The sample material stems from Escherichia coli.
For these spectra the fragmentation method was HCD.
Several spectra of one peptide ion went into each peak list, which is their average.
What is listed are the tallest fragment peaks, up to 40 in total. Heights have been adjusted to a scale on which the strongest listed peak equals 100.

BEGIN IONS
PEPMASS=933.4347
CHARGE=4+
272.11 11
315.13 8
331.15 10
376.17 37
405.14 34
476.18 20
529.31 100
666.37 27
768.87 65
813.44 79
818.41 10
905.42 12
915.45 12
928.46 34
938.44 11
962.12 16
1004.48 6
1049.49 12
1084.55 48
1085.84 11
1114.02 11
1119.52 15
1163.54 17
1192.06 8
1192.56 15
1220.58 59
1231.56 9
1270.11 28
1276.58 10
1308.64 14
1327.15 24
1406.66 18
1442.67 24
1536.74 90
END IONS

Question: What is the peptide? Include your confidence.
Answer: MIMTGDAQAC[+57.0215]LVGGVEHMGHVPMSHGVDFHPGLSR
Match probability: 0.99

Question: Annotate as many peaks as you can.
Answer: int(DAQ) at 315.13 | b3 at 376.17 | int(MTGD) at 405.14 | y5 at 529.31 | y6 at 666.37 | y14^2+ at 768.87 | y7 at 813.44 | y15^2+ at 818.41 | y17^2+ at 915.45 | y8 at 928.46 | y28^3+ at 1004.48 | y19^2+ at 1049.49 | y10 at 1084.55 | y20^2+ at 1114.02 | y22^2+ at 1192.06 | y22^2+ iso1 at 1192.56 | y23^2+ at 1220.58 | y24^2+ at 1270.11 | y12 at 1308.64 | y26^2+ at 1406.66 | y14 at 1536.74

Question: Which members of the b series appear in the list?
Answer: b3.

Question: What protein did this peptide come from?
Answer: 3-ketoacyl-CoA thiolase FadA (fadA, P21151), residues 104 to 138.

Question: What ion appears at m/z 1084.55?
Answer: The peak at m/z 1084.55 is assigned to y10, which represents the last 10 residues (GVDFHPGLSR), charge 1+.

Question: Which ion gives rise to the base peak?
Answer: m/z 529.31 is labelled y5, which refers to the last 5 residues (PGLSR), charge 1+.